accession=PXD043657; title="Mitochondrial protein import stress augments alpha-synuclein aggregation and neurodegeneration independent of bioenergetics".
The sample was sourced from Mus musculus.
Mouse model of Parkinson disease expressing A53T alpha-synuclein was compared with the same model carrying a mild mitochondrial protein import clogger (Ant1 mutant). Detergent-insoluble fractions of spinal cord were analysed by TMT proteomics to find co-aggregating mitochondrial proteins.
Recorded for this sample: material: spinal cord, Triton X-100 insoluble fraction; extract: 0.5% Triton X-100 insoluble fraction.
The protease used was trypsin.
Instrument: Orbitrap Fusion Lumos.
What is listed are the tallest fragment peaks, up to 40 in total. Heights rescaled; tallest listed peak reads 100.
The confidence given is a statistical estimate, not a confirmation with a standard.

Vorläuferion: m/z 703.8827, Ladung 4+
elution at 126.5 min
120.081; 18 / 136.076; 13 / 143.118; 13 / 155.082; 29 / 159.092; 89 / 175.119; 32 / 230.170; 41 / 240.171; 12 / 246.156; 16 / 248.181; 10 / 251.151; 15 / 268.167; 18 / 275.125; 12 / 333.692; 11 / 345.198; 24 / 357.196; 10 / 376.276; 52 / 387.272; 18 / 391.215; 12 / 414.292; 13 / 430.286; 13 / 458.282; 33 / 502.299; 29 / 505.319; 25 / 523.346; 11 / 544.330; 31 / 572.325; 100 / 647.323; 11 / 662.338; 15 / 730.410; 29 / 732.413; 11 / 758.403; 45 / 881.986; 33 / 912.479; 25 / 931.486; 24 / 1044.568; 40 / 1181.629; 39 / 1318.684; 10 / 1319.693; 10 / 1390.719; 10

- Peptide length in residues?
  The peptide is 23 residues long.

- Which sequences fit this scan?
  [+229.1629]-DLNWPGLAVDLAHHLQVSDDVIR (confidence 99%)

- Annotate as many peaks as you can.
  155.082  internal-PG
159.092  imm. W
175.119  y(1)
230.170  cleaved tag
251.151  internal-HL
268.167  internal-PGL
275.125  internal-HH
345.198  b(1)
387.272  y(3)
430.286  a(2)
458.282  b(2)
502.299  y(4)
544.330  a(3)
572.325  b(3)
730.410  a(4)
758.403  b(4)
912.479  b(6)
931.486  y(8)
1044.568  y(9)
1181.629  y(10)
1318.684  y(11)
1319.693  b(22)(2+)

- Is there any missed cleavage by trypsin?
  No, none.